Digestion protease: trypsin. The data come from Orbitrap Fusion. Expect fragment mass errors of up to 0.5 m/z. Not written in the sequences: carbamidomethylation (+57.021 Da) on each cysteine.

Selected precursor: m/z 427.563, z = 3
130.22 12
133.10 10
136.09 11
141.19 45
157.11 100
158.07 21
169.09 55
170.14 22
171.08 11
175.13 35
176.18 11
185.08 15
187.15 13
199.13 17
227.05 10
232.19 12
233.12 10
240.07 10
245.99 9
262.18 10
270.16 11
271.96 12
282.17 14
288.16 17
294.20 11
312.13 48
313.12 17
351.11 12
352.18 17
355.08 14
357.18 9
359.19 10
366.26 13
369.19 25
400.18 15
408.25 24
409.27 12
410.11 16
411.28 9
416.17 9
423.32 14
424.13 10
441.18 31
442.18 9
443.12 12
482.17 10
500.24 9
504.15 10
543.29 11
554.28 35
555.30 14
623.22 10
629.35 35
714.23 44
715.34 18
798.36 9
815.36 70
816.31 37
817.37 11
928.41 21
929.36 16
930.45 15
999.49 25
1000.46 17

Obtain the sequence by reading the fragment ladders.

With m/z 427.563 and charge 3+, the precursor has a neutral mass of 1279.667 Da.

y ladder as read from the C-terminus, with water plus a proton (19.018) as the base:
y1 175.13: +156.11 = R
y2 312.13: +137.00 = H
y3 441.18: +129.05 = E
y4 554.28: +113.10 = L/I
y5 714.23: +159.95 = C(+57.02)
y6 815.36: +101.13 = T
y7 928.41: +113.05 = L/I
y8 999.49: +71.08 = A
How far from the last y ion to MH+? 281.18 = a gap of unknown composition

b ions: N-terminus first, starting mass one proton (1.007):
b2 185.08: +184.07 = a gap consistent with A + L/I, or P + S
b3 282.17: +97.09 = P

From these steps alone: <184.07>PALTCLEHR. Leu and Ile weigh the same, so both are written L.

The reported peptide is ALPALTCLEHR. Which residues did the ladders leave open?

AL weighs 184.121, for the gap of 184.07.
Total: 1279.671 Da calculated, 1279.667 Da from the precursor.

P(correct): 0.99
Identified fragments:
* 175.13 = y1
* 312.13 = y2
* 441.18 = y3
* 554.28 = y4
* 714.23 = y5
* 815.36 = y6
* 408.25 = y6^2
* 928.41 = y7
* 999.49 = y8
* 500.24 = y8^2
* 185.08 = b2
* 282.17 = b3
* 798.36 = y6-NH3
* 157.11 = a2 or y1-H2O
* 442.18 = y3 isotope
* 555.30 = y4 isotope
* 715.34 = y5 isotope
* 816.31 = y6 isotope
* 929.36 = y7 isotope
* 1000.46 = y8 isotope